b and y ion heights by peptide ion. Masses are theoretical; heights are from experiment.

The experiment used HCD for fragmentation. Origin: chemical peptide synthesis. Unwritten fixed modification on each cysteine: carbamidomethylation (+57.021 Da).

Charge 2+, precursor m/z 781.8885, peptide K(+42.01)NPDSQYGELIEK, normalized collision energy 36
147.113	21	y1
276.155	33	y2
285.156	100	b2
382.208	2	b3
389.239	23	y3
502.324	36	y4
631.366	10	y5
639.814	15	y11²⁺
688.388	47	y6
851.451	45	y7
979.509	9	y8
1066.542	39	y9
1181.568	21	y10
1278.621	73	y11
1392.664	2	y12

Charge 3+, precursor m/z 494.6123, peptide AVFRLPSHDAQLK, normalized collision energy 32
147.113	23	y1
171.113	16	b2
237.645	5	b4²⁺
260.197	17	y2
294.187	2	b5²⁺
342.713	2	b6²⁺
356.193	24	y6²⁺
388.255	4	y3
448.235	6	y8²⁺
454.759	7	b8²⁺
459.293	23	y4
474.282	15	b4
504.777	3	y9²⁺
512.272	49	b9²⁺
547.791	38	b10²⁺
574.320	41	y5
582.828	6	y10²⁺
587.366	22	b5
611.820	39	b11²⁺
656.362	100	y11²⁺
668.362	4	b12²⁺
684.419	2	b6
705.896	17	y12²⁺
711.378	14	y6
771.451	29	b7
798.410	7	y7
895.463	6	y8
908.510	2	b8
1008.547	2	y9
1023.537	3	b9
1094.574	2	b10

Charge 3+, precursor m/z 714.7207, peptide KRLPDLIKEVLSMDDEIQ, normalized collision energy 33
147.076	81	y1
260.160	14	y2
285.203	3	b2
398.287	3	b3
482.819	3	b8²⁺
547.340	10	b9²⁺
596.874	13	b10²⁺
610.367	10	b5
653.416	27	b11²⁺
696.932	17	b12²⁺
723.451	5	b6
762.453	12	b13²⁺
819.966	15	b14²⁺
836.535	14	b7
877.479	48	b15²⁺
929.479	3	y16²⁺
942.001	100	b16²⁺
964.630	4	b8
998.543	16	b17²⁺
1093.673	3	b9
1192.741	2	b10

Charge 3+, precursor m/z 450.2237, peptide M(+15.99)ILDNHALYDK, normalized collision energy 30
147.113	52	y1
261.127	14	b2
262.140	45	y2
370.673	5	b6²⁺
373.695	15	y6²⁺
406.192	3	b7²⁺
425.203	35	y3
430.717	47	y7²⁺
488.230	57	y8²⁺
489.238	6	b4
538.287	44	y4
544.772	100	y9²⁺
601.314	13	y10²⁺
603.281	10	b5
609.324	60	y5
746.383	12	y6
860.426	8	y7
975.453	10	y8
1088.537	2	y9